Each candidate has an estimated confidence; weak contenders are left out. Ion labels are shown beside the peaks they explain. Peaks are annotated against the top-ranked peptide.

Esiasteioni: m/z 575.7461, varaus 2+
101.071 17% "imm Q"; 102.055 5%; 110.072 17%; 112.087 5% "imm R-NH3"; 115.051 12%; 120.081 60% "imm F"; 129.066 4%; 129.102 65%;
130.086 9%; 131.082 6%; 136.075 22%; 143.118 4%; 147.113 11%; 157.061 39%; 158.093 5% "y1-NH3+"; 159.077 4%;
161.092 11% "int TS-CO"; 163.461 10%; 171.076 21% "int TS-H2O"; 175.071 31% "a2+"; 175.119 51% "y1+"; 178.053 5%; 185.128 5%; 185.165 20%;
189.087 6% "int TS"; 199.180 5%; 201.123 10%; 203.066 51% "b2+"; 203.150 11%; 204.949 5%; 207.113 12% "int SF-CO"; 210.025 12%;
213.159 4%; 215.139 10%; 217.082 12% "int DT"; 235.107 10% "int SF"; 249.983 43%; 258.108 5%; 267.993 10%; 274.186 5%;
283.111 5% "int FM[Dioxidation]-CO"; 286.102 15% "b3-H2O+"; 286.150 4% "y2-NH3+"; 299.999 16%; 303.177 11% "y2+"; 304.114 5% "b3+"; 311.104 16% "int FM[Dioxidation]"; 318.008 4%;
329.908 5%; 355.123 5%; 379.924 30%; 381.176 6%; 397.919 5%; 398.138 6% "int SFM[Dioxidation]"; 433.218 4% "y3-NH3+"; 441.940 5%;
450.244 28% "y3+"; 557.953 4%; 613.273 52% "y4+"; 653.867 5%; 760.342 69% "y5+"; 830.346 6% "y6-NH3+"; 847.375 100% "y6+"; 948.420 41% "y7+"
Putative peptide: SDTSFM[Dioxidation]FQR
Match confidence: 90%
Modified residues: dioxidation on M6; Calculated monoisotopic mass: 1149.4761 Da; Error: +1.4 ppm; Share of listed intensity explained: 60%; Order taken from the database: S1-D2

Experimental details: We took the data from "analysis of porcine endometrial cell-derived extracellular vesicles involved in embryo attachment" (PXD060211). The sample was taken from Sus scrofa domesticus. EVs isolated from serum-free conditioned medium of primary endometrial cells; proteins separated by 12.5% SDS-PAGE, in-gel trypsin digestion; nano-RP C18 LC (100 min gradient) on Q Exactive Plus, DDA; emPAI quantification. Conditions of this sample: strain: primary endometrial cells; material: extracellular vesicles from cell culture medium; medium: DMEM without fetal bovine serum. Proteins were subjected to digestion with trypsin.